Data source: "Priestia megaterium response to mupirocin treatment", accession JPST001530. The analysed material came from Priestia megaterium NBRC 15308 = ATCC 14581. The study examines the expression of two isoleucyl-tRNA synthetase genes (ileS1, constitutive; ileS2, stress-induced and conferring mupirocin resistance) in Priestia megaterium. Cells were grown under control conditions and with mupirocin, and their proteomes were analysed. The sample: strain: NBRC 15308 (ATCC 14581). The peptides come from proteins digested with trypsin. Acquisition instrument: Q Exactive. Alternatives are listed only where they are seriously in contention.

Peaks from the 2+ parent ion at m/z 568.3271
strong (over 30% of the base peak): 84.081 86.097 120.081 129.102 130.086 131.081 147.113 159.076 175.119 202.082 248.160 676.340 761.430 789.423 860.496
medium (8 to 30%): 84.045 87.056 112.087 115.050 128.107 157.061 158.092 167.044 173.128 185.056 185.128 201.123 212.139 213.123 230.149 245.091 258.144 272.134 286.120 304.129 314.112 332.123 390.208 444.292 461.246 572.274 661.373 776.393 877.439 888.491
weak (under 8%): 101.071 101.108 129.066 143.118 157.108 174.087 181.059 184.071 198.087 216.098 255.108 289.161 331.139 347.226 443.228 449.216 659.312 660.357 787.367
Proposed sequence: RYEVAGLVTK [confident]
Modifications: none
Formula: C51H86N14O15
Backbone bonds with an ion: 5 of 9
Source protein: succinate dehydrogenase (sdhA, A0A0B6AK92)
Protein positions: 145-154
Taxon: Priestia megaterium
Residues the ladder does not order: R1-E3, V4-G6
Peak annotations:
147.113	y1
248.160	y2
347.226	y3
449.216	b3
676.340	b6
789.423	b7
888.491	b8
129.102	y1-H2O
130.086	y1-NH3
230.149	y2-H2O
659.312	b6-NH3
761.430	a7
860.496	a8
84.045	imm. E-H2O
84.081	imm. K-NH3
86.097	imm. L/I
101.108	imm. K
112.087	imm. R-NH3